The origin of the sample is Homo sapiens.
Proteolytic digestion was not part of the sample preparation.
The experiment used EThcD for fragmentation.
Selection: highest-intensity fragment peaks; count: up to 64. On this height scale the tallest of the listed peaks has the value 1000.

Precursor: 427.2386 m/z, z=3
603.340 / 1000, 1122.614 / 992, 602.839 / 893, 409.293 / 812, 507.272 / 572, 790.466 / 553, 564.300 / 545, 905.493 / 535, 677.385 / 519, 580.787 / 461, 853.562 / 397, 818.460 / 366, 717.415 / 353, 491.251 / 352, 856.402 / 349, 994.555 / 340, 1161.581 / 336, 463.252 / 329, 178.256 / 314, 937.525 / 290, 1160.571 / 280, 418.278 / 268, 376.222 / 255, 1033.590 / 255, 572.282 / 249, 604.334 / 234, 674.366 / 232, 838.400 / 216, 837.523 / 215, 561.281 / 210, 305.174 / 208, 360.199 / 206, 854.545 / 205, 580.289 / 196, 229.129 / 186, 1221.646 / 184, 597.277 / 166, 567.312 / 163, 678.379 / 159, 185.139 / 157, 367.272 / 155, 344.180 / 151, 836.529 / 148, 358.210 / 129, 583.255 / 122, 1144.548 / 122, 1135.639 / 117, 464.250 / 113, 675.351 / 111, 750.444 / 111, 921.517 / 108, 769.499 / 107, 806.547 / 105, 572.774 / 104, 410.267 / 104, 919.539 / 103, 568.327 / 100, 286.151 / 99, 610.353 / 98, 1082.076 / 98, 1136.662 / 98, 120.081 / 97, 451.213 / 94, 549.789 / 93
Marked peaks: 360.20 y3 +GQR; 507.27 y4 +F; 921.52 y8; 344.18 z3 +GQR; 491.25 z4 +F; 604.33 z5 +L; 717.42 z6 +L; 818.46 z7 +T; 905.49 z8 +S; 1033.59 z9 +K; 376.22 c3 +ETK; 463.25 c4 +S; 564.30 c5 +T; 677.39 c6 +L; 790.47 c7 +L; 937.53 c8 +F; 994.56 c9 +G; 1122.61 c10 +Q; 286.15 y2-NH3; 567.31 y10-NH3²⁺; 1135.64 z10+H; 120.08 Imm-F
Matches:
- ETKSTLLFGQR	confident, 99%
Molecular formula: C56H94N16O18
Monoisotopic mass: 1278.6932 Da
Error: +0.6 ppm
Protein match: Kinesin-1 heavy chain (KIF5B, P33176)
Organism: Homo sapiens
Observed mass: 1278.694 Da
Residues whose order the peaks leave open: E1-T2